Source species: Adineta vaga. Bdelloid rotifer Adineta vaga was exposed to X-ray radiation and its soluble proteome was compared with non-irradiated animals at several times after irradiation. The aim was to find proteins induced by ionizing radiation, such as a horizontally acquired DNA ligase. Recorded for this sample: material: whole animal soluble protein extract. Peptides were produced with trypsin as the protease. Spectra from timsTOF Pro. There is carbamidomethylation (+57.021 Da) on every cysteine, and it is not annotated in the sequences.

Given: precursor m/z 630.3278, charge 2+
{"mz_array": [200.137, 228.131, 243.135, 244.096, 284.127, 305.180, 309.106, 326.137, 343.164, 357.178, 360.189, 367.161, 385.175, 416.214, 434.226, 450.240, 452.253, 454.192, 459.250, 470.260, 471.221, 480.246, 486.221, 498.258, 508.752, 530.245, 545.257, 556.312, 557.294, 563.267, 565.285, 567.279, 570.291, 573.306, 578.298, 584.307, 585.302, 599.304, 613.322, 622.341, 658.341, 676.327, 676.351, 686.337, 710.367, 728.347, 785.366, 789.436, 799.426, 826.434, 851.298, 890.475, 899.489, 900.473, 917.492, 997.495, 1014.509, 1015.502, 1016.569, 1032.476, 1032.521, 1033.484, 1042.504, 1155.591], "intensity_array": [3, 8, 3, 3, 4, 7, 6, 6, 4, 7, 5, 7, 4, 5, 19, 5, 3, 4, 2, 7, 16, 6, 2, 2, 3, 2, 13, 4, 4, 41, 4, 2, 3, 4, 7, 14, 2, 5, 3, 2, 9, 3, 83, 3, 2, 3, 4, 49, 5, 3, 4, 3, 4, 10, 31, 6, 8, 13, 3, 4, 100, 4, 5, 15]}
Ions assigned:
305.18,y3
434.23,y4
563.27,y5
676.35,y6
789.44,y7
917.49,y8
459.25,y8++
1032.52,y9
573.31,y10++
228.13,b2
343.16,b3
471.22,b4
584.31,b5
826.43,b7
416.21,y4-H2O
545.26,y5-H2O
658.34,y6-H2O
899.49,y8-H2O
900.47,y8-NH3
450.24,y8-H2O++
1014.51,y9-H2O
1015.50,y9-NH3
326.14,b3-NH3
454.19,b4-NH3
567.28,b5-NH3
200.14,a2
556.31,a5
243.14,int(IE)
357.18,int(IDQ)
470.26,int(IDQI)
Shortlist:
1. NIDQIIEEGTK - 99%
Error: +0.4 ppm
Backbone bonds with an ion: 8 of 10
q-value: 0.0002
Source protein: Large ribosomal subunit protein P2 (EDS130_LOCUS9640, A0A816EM27)
Precursor neutral mass: 1258.641 Da
Order not fixed by the main ion series: G9-K11